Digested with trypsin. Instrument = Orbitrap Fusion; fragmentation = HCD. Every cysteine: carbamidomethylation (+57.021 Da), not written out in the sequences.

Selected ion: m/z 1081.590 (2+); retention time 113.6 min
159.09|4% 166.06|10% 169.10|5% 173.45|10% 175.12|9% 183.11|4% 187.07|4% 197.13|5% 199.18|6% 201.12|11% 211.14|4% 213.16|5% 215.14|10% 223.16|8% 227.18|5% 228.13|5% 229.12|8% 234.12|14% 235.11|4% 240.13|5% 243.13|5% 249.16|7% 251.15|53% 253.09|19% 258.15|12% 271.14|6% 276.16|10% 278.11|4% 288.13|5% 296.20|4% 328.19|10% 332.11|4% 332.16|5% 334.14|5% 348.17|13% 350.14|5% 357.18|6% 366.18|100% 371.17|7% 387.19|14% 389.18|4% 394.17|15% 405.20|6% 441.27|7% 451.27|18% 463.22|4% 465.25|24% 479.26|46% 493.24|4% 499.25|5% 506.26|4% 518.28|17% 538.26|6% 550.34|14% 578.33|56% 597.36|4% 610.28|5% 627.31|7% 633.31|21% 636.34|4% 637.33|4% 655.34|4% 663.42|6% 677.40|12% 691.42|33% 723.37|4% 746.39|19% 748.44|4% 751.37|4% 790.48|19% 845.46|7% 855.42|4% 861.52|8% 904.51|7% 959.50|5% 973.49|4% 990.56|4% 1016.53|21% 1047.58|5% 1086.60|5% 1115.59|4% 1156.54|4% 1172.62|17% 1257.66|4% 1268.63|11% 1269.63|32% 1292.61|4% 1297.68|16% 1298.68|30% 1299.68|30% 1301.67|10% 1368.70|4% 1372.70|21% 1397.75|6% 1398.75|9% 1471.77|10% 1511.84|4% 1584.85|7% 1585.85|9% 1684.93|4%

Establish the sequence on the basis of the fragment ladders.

Neutral mass 2161.165 Da (precursor m/z 1081.590, 2+).

y series (read from the C-terminus; start 19.018, water plus a proton):
y2 276.16: +257.14 = possibly E + K, or R + T
y3 405.20: +129.04 = E
y4 518.28: +113.08 = L/I
y5 633.31: +115.03 = D
y6 746.39: +113.08 = L/I
y7 845.46: +99.07 = V
y8 959.50: +114.04 = N
y9 1016.53: +57.03 = G
y10 1115.59: +99.06 = V
y11 1172.62: +57.03 = G
y12 1301.67: +129.05 = E
y13 1372.70: +71.03 = A
y14 1471.77: +99.07 = V
y15 1584.85: +113.08 = L/I
Intact peptide (MH+) less the final y ion: 577.32 = residues left unassigned

b series from the N-terminal end, starting value H+ (1.007):
b2 251.15: +250.14 = possibly H + L/I
b3 366.18: +115.03 = D
b4 479.26: +113.08 = L/I
b5 578.33: +99.07 = V
b6 691.42: +113.09 = L/I
b7 790.48: +99.06 = V
b8 861.52: +71.04 = A
b9 990.56: +129.04 = E
b10 1047.58: +57.02 = G

What the steps support is {250.14}DLVLVAEGVGNVLDLE{257.14}; they leave the rest open. Read L as L or I.

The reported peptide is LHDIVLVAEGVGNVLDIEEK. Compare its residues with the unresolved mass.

250.14: LH, 250.143 by calculation
257.14: EK, 257.138 by calculation
Peptide mass: 2161.163 Da (calculated).

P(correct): 99%
What each peak is: 276.16 -> y2+ +EK | 405.20 -> y3+ +E | 518.28 -> y4+ +I | 633.31 -> y5+ +D | 746.39 -> y6+ +L | 845.46 -> y7+ +V | 959.50 -> y8+ +N | 1016.53 -> y9+ +G | 1115.59 -> y10+ +V | 1172.62 -> y11+ +G | 1301.67 -> y12+ +E | 1372.70 -> y13+ +A | 1471.77 -> y14+ +V | 1584.85 -> y15+ +L | 251.15 -> b2+ +LH | 366.18 -> b3+ +D | 479.26 -> b4+ +I | 578.33 -> b5+ +V | 691.42 -> b6+ +L | 790.48 -> b7+ +V | 861.52 -> b8+ +A | 990.56 -> b9+ +E | 1047.58 -> b10+ +G | 258.15 -> y2-H2O+ | 387.19 -> y3-H2O+ | 348.17 -> b3-H2O+ | 223.16 -> a2+ | 451.27 -> a4+ | 550.34 -> a5+ | 663.42 -> a6+ | 187.07 -> int EG | 201.12 -> int DI-CO | 213.16 -> int IV | 215.14 -> int IE-CO | 229.12 -> int DI | 243.13 -> int IE | 253.09 -> int HD | 271.14 -> int VGN | 328.19 -> int DIV | 357.18 -> int VAEG | 441.27 -> int DIVL | 465.25 -> int HDIV | 1585.85 -> y15+ M+1